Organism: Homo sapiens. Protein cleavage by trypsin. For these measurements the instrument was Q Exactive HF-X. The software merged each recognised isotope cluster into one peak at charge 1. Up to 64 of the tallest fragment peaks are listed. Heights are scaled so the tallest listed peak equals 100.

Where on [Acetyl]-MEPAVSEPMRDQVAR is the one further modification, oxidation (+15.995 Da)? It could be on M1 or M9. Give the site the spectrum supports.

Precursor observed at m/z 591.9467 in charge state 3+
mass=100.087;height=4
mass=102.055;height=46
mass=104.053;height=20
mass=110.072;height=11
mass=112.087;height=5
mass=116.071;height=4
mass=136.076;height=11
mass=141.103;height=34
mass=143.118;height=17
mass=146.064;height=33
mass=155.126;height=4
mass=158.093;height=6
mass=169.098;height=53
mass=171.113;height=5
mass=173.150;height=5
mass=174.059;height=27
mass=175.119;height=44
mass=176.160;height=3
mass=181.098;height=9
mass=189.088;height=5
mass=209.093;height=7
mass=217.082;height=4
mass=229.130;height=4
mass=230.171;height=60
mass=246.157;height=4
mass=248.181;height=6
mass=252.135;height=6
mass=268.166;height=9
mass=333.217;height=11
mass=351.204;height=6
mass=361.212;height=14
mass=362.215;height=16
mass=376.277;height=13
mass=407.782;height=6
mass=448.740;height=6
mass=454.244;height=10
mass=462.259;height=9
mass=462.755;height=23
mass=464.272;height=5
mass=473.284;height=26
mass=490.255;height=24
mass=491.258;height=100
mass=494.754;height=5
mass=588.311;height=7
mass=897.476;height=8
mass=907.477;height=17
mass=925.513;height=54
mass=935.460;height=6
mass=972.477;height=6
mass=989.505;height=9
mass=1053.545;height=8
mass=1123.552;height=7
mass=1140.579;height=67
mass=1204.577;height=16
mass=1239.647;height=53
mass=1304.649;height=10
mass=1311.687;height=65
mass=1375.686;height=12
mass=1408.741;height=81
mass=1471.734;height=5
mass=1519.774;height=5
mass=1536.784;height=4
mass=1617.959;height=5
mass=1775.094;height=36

The modification resides on M9; written in full, [Acetyl]-MEPAVSEPM[Oxidation]RDQVAR. Ion evidence (b1 at 174.059, y8^2 at 494.754 and y10 at 1204.577) fits M9, not M1.

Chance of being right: 99%
Peak labels: 102.055: imm. E; 104.053: imm. M; 112.087: imm. R-17; 146.064: a1; 158.093: y1-17; 174.059: b1; 175.119: y1; 229.130: y2-17; 246.157: y2; 462.755: y8-64^2; 473.284: y4; 494.754: y8^2; 588.311: y5; 1053.545: y9-64; 1140.579: y10-64; 1204.577: y10; 1239.647: y11-64; 1471.734: y13; 1536.784: y14-64